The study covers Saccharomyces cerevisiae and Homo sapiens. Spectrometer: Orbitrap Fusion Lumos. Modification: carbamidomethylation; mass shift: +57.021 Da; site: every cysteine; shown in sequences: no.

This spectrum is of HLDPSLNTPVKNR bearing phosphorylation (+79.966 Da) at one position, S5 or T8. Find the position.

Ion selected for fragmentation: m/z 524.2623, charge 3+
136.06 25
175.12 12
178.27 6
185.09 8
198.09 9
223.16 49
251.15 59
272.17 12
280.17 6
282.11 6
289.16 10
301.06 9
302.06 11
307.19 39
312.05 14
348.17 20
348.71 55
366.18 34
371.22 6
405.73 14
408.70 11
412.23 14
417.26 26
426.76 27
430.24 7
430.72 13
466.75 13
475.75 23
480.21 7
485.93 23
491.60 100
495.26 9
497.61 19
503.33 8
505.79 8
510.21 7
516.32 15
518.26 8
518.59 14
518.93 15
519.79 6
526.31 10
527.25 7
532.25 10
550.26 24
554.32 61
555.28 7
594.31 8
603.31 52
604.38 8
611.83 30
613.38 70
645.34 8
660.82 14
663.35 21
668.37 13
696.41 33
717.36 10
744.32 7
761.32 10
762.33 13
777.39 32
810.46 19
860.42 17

There is a fit between b5+ at 550.26, b6+ at 663.35 and b7+ at 777.39 and T8, and none between b5+ at 550.26, b6+ at 663.35 and b7+ at 777.39 and S5. The modification is on T8: HLDPSLNT(+79.97)PVKNR.

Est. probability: 0.99
Interpreted peaks: y1+ at 175.12 | y2+ at 289.16 | y3+ at 417.26 | y4+ at 516.32 | y5+ at 613.38 | y5++ at 307.19 | y10++ at 603.31 | y11++ at 660.82 | y12++ at 717.36 | b2+ at 251.15 | b3+ at 366.18 | b5+ at 550.26 | b6+ at 663.35 | b7+ at 777.39 | y6-H3PO4+ at 696.41 | y6-H3PO4++ at 348.71 | y7-H3PO4+ at 810.46 | y7-H3PO4++ at 405.73 | y9-H3PO4++ at 505.79 | y10-H3PO4++ at 554.32 | y11-H3PO4++ at 611.83 | y12-H3PO4++ at 668.37 | b3-H2O+ at 348.17 | b5-H2O+ at 532.25 | b6-H2O+ at 645.34 | b8-H3PO4+ at 860.42 | b8-H3PO4++ at 430.72 | a2+ at 223.16 | parent-H3PO4+++ at 491.60 | parent-H2O+++ at 518.26 | parent-NH3+++ at 518.59 | int PS at 185.09 | parent-NH3+++ isotope at 518.93